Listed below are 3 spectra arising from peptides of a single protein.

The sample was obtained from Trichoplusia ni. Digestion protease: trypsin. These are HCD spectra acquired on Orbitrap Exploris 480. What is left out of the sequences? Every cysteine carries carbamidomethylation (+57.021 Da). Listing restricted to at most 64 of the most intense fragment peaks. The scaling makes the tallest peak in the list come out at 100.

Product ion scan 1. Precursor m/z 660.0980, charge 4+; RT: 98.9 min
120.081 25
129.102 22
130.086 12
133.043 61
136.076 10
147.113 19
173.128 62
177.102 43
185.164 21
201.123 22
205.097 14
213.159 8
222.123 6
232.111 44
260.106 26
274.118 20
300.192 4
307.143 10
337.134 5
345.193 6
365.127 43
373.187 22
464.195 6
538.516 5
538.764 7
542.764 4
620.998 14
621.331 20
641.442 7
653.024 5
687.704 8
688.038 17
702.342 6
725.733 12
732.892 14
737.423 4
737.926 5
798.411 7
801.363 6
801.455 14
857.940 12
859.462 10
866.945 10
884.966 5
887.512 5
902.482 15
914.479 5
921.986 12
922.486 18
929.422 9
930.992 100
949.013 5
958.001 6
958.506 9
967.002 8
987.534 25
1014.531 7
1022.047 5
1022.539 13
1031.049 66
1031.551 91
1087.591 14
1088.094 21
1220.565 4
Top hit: GFCVISLGSDQSIRMVMDRLPKK 99%
Matched peaks: imm(F) (120.081); y1-H2O (129.102); y1-NH3 (130.086); imm(C(cam)) (133.043); y1 (147.113); internal-IS-CO (173.128); a2 (177.102); internal-VI-CO (185.164); internal-IS (201.123); b2 (205.097); internal-VI (213.159); internal-CV-CO (232.111); internal-CV (260.106); internal-VIS (300.192); a3 (337.134); b3 (365.127); internal-CVI (373.187); b4 (464.195); y16^3 (620.998); y16^3 13C (621.331); y5 (641.442); y18^3 (687.704); y18^3 13C (688.038); y12^2 (737.423); y12^2 13C (737.926); y13^2 (801.455); y7 (887.512); y15^2 (902.482); y16-H2O^2 (921.986); y16-NH3^2 (922.486); y16^2 (930.992); y17^2 (987.534); y18-H2O^2 (1022.047); y18-NH3^2 (1022.539); y18^2 (1031.049); y18^2 13C (1031.551); y19^2 (1087.591); y19^2 13C (1088.094)

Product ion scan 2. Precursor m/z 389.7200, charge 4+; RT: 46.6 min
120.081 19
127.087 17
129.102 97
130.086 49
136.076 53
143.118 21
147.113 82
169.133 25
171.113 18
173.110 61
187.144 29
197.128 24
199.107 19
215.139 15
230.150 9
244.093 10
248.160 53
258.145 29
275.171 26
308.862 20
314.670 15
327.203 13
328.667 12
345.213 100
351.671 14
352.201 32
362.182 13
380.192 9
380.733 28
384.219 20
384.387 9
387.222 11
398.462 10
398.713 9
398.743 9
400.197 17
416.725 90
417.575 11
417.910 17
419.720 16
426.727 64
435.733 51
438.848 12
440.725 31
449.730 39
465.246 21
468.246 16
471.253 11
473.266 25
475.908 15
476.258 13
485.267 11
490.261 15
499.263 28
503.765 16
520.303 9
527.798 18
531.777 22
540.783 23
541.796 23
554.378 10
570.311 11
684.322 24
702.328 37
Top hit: EIHGQHPVVTLPTK 99%
Matched peaks: y1-H2O (129.102); y1-NH3 (130.086); y1 (147.113); y3^2 (173.110); a2 (215.139); y2-H2O (230.150); y2 (248.160); y3-H2O (327.203); y3 (345.213); b6^2 (351.671); a3 (352.201); b3-H2O (362.182); b3 (380.192); b7^2 (400.197); b8-H2O^2 (440.725); b8^2 (449.730); b9-H2O^2 (490.261); b9^2 (499.263); b10-H2O^2 (540.783); b6-H2O (684.322); b6 (702.328)

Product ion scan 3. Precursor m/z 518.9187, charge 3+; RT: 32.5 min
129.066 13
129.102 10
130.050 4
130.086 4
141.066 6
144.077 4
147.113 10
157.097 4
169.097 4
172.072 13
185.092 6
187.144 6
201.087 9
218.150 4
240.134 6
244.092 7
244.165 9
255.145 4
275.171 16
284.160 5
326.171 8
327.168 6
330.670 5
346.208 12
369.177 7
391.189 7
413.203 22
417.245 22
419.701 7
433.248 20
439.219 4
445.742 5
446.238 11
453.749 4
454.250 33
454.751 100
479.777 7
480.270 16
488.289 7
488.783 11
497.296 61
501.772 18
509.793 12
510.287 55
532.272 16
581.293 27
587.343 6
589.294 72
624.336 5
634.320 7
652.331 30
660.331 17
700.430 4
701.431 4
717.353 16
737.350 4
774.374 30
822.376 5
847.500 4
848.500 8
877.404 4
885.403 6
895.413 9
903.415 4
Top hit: SPVEPAAEGGAGDAAGAK 99%
Matched peaks: y1-H2O (129.102); y1-NH3 (130.086); y1 (147.113); a2 (157.097); b2 (185.092); y2 (218.150); internal-PAA (240.134); internal-EGG (244.092); y3 (275.171); b3 (284.160); internal-PVE (326.171); y8^2 (330.670); y4 (346.208); internal-EPAA (369.177); b4 (413.203); y5 (417.245); y6 (532.272); b6 (581.293); y7 (589.294); a7 (624.336); b7-H2O (634.320); b7 (652.331); y8 (660.331); y9 (717.353); y10 (774.374); b10-H2O (877.404); y11-H2O (885.403); b10 (895.413); y11 (903.415)

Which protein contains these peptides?
Cleavage and polyadenylation specificity factor subunit 6 (LOC113500207, A0A7E5W943).

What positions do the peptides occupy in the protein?
GFCVISLGSDQSIRMVMDRLPKK (128-150), EIHGQHPVVTLPTK (151-164), SPVEPAAEGGAGDAAGAK (692-709).

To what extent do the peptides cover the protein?
The coverage comes to 55 of 745 residues, or 7%.